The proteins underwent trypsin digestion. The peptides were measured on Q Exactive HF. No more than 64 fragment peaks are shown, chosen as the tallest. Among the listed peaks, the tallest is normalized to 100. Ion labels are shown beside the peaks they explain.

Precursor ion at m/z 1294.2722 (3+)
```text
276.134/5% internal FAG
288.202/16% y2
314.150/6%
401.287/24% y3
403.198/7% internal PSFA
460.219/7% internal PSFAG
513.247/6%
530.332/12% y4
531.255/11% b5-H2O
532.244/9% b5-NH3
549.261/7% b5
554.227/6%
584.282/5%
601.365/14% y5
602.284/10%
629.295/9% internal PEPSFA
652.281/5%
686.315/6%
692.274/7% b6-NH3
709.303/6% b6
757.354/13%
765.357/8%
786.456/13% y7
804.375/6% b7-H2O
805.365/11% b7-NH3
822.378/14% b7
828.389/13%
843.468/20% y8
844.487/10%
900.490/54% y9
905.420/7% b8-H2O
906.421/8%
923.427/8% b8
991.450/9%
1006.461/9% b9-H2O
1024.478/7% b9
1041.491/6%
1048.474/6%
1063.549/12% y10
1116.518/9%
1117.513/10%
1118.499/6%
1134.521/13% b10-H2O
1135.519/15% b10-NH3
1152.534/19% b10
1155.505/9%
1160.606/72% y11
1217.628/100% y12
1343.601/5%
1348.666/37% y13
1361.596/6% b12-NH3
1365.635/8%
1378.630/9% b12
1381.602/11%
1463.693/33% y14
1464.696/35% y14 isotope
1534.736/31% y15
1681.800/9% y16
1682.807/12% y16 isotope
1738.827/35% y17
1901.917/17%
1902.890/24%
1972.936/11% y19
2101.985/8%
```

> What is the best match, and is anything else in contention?
GLTNYC(+57.02)LTTQPEPSFAGAAYGFADMGPYGGGQAELLR (confident)

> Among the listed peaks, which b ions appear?
b5, b6, b7, b8, b9, b10 and b12.